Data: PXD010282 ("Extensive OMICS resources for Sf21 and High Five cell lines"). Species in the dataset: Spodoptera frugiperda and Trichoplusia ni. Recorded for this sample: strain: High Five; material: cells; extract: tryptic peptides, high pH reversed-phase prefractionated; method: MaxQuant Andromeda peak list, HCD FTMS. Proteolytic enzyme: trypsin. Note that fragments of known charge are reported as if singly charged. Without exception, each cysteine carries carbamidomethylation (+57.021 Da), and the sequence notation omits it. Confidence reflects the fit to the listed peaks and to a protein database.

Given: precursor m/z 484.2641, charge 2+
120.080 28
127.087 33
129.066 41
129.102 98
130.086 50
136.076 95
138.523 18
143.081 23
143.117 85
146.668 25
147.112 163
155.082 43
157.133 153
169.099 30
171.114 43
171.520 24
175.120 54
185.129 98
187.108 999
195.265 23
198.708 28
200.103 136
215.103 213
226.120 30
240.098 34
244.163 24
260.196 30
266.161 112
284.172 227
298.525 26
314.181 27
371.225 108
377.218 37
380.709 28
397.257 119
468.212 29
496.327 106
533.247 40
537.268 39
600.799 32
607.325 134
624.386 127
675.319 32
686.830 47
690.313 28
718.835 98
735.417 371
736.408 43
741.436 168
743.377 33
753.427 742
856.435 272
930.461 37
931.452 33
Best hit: DVEQVLHK
Estimated confidence: almost certain
Chemical formula: C42H70N12O14 | Theoretical neutral mass: 966.5134 Da | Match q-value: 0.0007 | Protein: Protein phosphatase methylesterase 1 (LOC113499450, A0A7E5W670) | Residues: 130-137 | Protein's organism: Trichoplusia ni
Labelled peaks:
  129.102 y1-H2O
  130.086 y1-NH3
  147.112 y1
  187.108 a2
  215.103 b2
  266.161 y2-H2O
  284.172 y2
  377.218 y6 2+
  397.257 y3
  496.327 y4
  624.386 y5
  735.417 y6-H2O
  736.408 y6-NH3
  753.427 y6